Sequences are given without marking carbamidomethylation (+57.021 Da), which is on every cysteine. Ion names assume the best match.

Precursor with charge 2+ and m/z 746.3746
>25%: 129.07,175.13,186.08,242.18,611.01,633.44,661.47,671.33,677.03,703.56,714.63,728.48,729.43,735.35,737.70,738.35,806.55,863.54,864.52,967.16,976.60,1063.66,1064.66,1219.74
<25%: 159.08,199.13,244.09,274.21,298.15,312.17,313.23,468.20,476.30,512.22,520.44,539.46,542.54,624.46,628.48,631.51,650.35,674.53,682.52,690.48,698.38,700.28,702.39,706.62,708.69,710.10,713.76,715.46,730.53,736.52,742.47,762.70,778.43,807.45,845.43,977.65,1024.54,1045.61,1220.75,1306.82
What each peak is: y1 at 175.13 | b2 at 186.08 | b4-H2O at 312.17 | y4 at 476.30 | y7 at 735.35 | y7 isotope at 736.52 | prec-H2O(2+) at 737.70 | y8 at 806.55 | y8 isotope at 807.45 | y9 at 863.54 | y9 isotope at 864.52 | y10 at 976.60 | y11-H2O at 1045.61 | y11 at 1063.66 | y11 isotope at 1064.66 | y13 at 1219.74 | y13 isotope at 1220.75 | y14 at 1306.82
Best hit: NASGVSLGASTATAER
ID confidence: very strong, 99%
Runners-up: -
Elemental formula: C59H102N20O25 | Calculated monoisotopic mass: 1490.7325 Da | Mass error: +1.4 ppm | Bonds covered: 9 of 15 | Taxon: Toxoplasma gondii | Neutral mass: 1490.735 Da

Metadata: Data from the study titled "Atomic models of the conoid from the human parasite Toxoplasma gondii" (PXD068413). organism=Toxoplasma gondii. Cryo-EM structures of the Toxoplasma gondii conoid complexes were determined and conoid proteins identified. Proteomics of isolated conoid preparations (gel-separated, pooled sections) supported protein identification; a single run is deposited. The sample was digested using trypsin. Analysis was carried out on Orbitrap Eclipse. Fragment masses are of low resolution, good to about 0.5 m/z.